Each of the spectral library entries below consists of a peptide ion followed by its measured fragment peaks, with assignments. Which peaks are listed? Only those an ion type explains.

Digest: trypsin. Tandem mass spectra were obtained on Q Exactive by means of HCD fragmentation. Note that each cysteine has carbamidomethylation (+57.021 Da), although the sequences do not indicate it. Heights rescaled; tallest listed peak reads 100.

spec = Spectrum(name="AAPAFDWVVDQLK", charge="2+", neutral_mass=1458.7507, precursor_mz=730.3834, mz=[101.071, 115.087, 120.081, 129.102, 130.086, 141.102, 143.082, 147.113, 159.092, 169.097, 240.134, 260.197, 283.177, 311.172, 316.166, 343.160, 370.245, 371.229, 387.203, 388.255, 430.245, 431.193, 458.241, 503.283, 602.351, 617.270, 650.341, 659.346, 694.865, 701.420, 716.339, 887.499, 1002.526, 1149.594, 1220.631, 1317.683], relInt=[3, 12, 10, 7, 4, 30, 8, 11, 3, 57, 14, 6, 3, 8, 14, 3, 4, 4, 3, 9, 3, 31, 4, 19, 27, 9, 4, 100, 4, 24, 10, 30, 33, 45, 21, 10], ion=["imm Q", "a2", "imm F", "y1-H2O", "y1-NH3", "internal AP-CO", "b2", "y1", "imm W", "internal AP", "b3", "y2", "a4", "b4", "internal PAF", "internal VDQ", "y3-H2O", "y3-NH3", "internal APAF", "y3", "a5", "internal PAFD", "b5", "y4", "y5", "internal PAFDW", "y11-H2O 2+", "y11 2+", "y12 2+", "y6", "internal PAFDWV", "y7", "y8", "y9", "y10", "y11"])
Estimated confidence: 99%

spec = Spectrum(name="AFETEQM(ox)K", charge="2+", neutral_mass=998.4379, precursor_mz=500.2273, mz=[74.061, 84.045, 84.081, 101.072, 102.056, 120.081, 129.103, 130.087, 147.113, 191.118, 219.113, 277.119, 294.148, 348.156, 404.196, 405.182, 422.207, 455.703, 464.707, 533.242, 551.252, 588.298, 652.297, 717.341, 763.328, 781.339], relInt=[1, 3, 6, 4, 6, 61, 11, 4, 8, 100, 35, 4, 9, 3, 4, 5, 4, 6, 3, 3, 4, 9, 26, 20, 10, 36], ion=["imm T", "imm E-H2O", "imm K-NH3", "imm Q", "imm E", "imm F", "y1-H2O", "y1-NH3", "y1", "a2", "b2", "y2-NH3", "y2", "b3", "y3-H2O", "y3-NH3", "y3", "y7-H2O 2+", "y7 2+", "y4-H2O", "y4", "y5-CH4SO", "y5", "y6-CH4SO", "y6-H2O", "y6"])
Estimated confidence: 99%

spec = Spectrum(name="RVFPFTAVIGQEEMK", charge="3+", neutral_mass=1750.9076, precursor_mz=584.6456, mz=[129.103, 147.113, 186.087, 250.653, 278.153, 365.707, 374.710, 389.187, 401.225, 403.245, 407.193, 417.707, 536.240, 647.368, 664.295, 721.319, 730.406, 748.416, 791.458, 819.452, 834.404, 890.527, 918.521, 933.474], relInt=[17, 9, 8, 8, 13, 28, 9, 7, 36, 25, 7, 9, 11, 20, 10, 100, 33, 24, 14, 76, 68, 15, 48, 21], ion=["y1-H2O", "y1", "internal GQ", "b4 2+", "y2", "b6-H2O 2+", "b6 2+", "y3-H2O", "b7-H2O 2+", "b3", "y3", "y7 2+", "y4", "b5", "y5", "y6", "b6-H2O", "b6", "a7", "b7", "y7", "a8", "b8", "y8"])
Estimated confidence: 99%

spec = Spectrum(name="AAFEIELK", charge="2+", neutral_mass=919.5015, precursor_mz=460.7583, mz=[84.045, 84.081, 86.097, 102.056, 115.087, 120.081, 129.103, 130.087, 143.082, 147.113, 191.118, 215.140, 219.113, 242.186, 243.134, 249.124, 260.197, 277.118, 290.150, 348.156, 354.166, 356.218, 371.229, 372.176, 380.716, 389.239, 389.721, 419.194, 485.261, 502.324, 519.246, 613.354, 631.366, 778.434, 849.475], relInt=[1, 5, 16, 2, 100, 91, 10, 4, 59, 15, 13, 2, 7, 3, 8, 19, 30, 28, 4, 3, 2, 2, 9, 5, 2, 12, 19, 2, 1, 39, 11, 9, 38, 54, 9], ion=["imm E-H2O", "imm K-NH3", "imm L/I", "imm E", "a2", "imm F", "y1-H2O", "y1-NH3", "b2", "y1", "internal AF-CO", "internal EI-CO", "internal AF", "y2-H2O", "internal EI", "internal FE-CO", "y2", "internal FE", "b3", "internal AFE", "internal EIE-H2O", "internal IEL", "y3-H2O", "internal EIE", "y6-H2O 2+", "y3", "y6 2+", "b4", "internal EIEL", "y4", "internal FEIE", "y5-H2O", "y5", "y6", "y7"])
Estimated confidence: 99%

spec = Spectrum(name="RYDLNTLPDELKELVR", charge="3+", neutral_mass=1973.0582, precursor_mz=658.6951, mz=[175.119, 185.092, 187.145, 213.087, 215.139, 322.707, 331.667, 342.129, 373.184, 379.251, 382.191, 387.272, 434.767, 435.199, 443.771, 444.274, 455.213, 516.314, 540.805, 548.282, 549.812, 606.352, 644.411, 652.687, 653.022, 662.327, 735.374, 745.365, 757.494, 763.373, 770.448, 785.897, 848.463, 858.451, 876.457, 886.535, 1001.566, 1080.601, 1088.533, 1098.615, 1211.690, 1217.578, 1330.667], relInt=[9, 2, 3, 5, 2, 3, 5, 10, 12, 4, 16, 5, 8, 10, 2, 2, 4, 16, 5, 9, 59, 4, 18, 4, 7, 29, 6, 18, 13, 62, 2, 1, 13, 5, 35, 9, 14, 3, 8, 100, 1, 6, 3], ion=["y1", "internal PD-CO", "internal TL-CO", "internal PD", "internal TL", "y5 2+", "b5 2+", "internal PDE", "b6-H2O 2+", "y6 2+", "b6 2+", "y3", "y7-H2O 2+", "b3", "y7 2+", "y7 2+ 13C", "internal LPDE", "y4", "y9-H2O 2+", "b4", "y9 2+", "y10 2+", "y5", "parent-H2O 3+", "parent-NH3 3+", "b5", "a6", "b6-H2O", "y6", "b6", "y13 2+", "b13-NH3 2+", "a7", "b7-H2O", "b7", "y7", "y8", "y9-H2O", "b9", "y9", "y10", "b10", "b11"])
Estimated confidence: 99%